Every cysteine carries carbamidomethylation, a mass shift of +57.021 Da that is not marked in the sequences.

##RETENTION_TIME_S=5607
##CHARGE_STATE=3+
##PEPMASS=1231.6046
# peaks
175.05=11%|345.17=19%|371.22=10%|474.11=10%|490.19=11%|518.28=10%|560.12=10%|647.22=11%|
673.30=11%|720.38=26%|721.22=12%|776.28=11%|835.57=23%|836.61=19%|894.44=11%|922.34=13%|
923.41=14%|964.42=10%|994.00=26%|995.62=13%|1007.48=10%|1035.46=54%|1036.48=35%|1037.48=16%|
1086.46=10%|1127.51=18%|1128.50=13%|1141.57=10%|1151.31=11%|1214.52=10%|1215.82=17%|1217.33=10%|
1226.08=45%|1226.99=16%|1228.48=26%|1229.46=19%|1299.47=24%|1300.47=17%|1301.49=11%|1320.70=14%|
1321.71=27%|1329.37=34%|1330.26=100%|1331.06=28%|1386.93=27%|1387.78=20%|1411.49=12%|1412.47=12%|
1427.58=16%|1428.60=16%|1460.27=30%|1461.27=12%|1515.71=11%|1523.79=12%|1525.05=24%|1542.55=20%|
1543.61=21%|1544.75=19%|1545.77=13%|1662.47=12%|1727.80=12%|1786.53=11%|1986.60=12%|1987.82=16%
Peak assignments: b8+ 1035.46, b8+ iso1 1036.48, y23++ 1329.37, y10+ 1228.48, y6+ 720.38, y17++ 994.00, y11+ 1299.47, y13+ 1543.61, y13+ iso1 1544.75, y3+ 345.17, y10+ iso1 1229.46, y9+ 1127.51, y11+ iso1 1300.47, y21++ 1215.82, y12+ 1428.60, y23-H2O++ 1320.70, y9+ iso1 1128.50, b7+ 922.34, y6+ iso1 721.22, y26++ 1523.79, y12-NH3+ 1411.49, y12-NH3+ iso1 1412.47, y1+ 175.05, y29+++ 1151.31, a7+ 894.44, b5+ 647.22, y4+ 474.11, y8+ 964.42, b3+ 371.22, b4+ 518.28, a8+ 1007.48, y19++ 1086.46
Proposed peptide: KIEFEQFLPMMQAISNNKDQ[Deamidated]ATYEDFVEGLR
Est. probability: 50%
Other contenders: KIEFEQFLPMMQAISN[Deamidated]NKDQATYEDFVEGLR (10%); KIEFEQFLPMMQAISNN[Deamidated]KDQATYEDFVEGLR (10%); KIEFEQ[Deamidated]FLPMMQAISNNKDQATYEDFVEGLR (5%)
Observed mass: 3691.792 Da

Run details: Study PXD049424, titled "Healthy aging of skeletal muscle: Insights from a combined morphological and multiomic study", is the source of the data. Sample species: Homo sapiens. Recorded for this sample: material: skeletal muscle biopsy; clinical group: healthy (no neuromuscular disorder); extract: whole tissue protein lysate, tryptic digest. Proteins were proteolysed with trypsin. Fragment spectra were generated by HCD and measured on Orbitrap Fusion Lumos. Fragment masses are of low resolution, good to about 0.5 m/z.